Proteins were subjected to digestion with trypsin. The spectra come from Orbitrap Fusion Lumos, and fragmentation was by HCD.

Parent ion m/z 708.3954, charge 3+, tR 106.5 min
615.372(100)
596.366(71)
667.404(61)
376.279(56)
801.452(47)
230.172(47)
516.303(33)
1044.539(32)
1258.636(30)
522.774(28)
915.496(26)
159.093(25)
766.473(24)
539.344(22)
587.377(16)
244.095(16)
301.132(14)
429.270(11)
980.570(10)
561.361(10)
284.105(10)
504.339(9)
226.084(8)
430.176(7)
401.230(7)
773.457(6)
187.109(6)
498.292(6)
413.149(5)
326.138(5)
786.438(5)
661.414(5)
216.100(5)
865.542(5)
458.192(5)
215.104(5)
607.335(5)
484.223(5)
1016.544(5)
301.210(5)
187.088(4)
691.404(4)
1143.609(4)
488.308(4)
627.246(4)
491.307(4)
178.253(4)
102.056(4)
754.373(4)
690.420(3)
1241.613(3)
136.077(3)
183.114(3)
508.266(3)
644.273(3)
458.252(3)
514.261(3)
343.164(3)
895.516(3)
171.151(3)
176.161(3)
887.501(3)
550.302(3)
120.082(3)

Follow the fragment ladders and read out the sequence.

A precursor at m/z 708.3954 with charge 3+ means a neutral mass of 2122.164 Da.

The y series is read from the C-terminus and starts from water plus a proton (19.018):
y1 376.279: +357.261 = K(+229.16)
y2 539.344: +163.065 = Y
y3 596.366: +57.022 = G
y4 667.404: +71.038 = A
y5 766.473: +99.069 = V
y6 865.542: +99.069 = V
y7 980.570: +115.028 = D
Whole peptide (MH+) minus the last y ion: 1142.60 = a stretch of undetermined residues

b series, read from the N-terminus, starting from a proton (1.007):
b1 301.210: +300.203 = A with the terminal +229.16
b2 429.270: +128.060 = Q
b3 516.303: +87.033 = S
b4 615.372: +99.069 = V
b5 801.452: +186.080 = W
b6 915.496: +114.044 = N
b7 1044.539: +129.043 = E
b8 1143.609: +99.070 = V
b9 1258.636: +115.027 = D

The spectrum is assigned to [TMT6plex]-AQSVWNEVDVVAGYK[TMT6plex], calculated mass 2122.146 Da.

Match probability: 99%
Fragment annotation: Imm-E = 102.06 | Imm-Y = 136.08 | Imm-W = 159.09 | int(SV) = 187.11 | int(VD) = 215.10 | int(QS) = 216.10 | int(NE-H2O) = 226.08 | tag ion = 230.17 | int(NE) = 244.10 | int(WN) = 301.13 | b1+ = 301.21 | int(NEV) = 343.16 | y1+ = 376.28 | b2+ = 429.27 | int(WNE) = 430.18 | int(NEVD) = 458.19 | a3+ = 488.31 | b3-H2O+ = 498.29 | b3+ = 516.30 | y2+ = 539.34 | a4+ = 587.38 | y3+ = 596.37 | b4+ = 615.37 | y4+ = 667.40 | y5+ = 766.47 | a5+ = 773.46 | b5+ = 801.45 | y6+ = 865.54 | a6+ = 887.50 | b6+ = 915.50 | y7+ = 980.57 | a7+ = 1016.54 | b7+ = 1044.54 | b8+ = 1143.61 | b9-NH3+ = 1241.61 | b9+ = 1258.64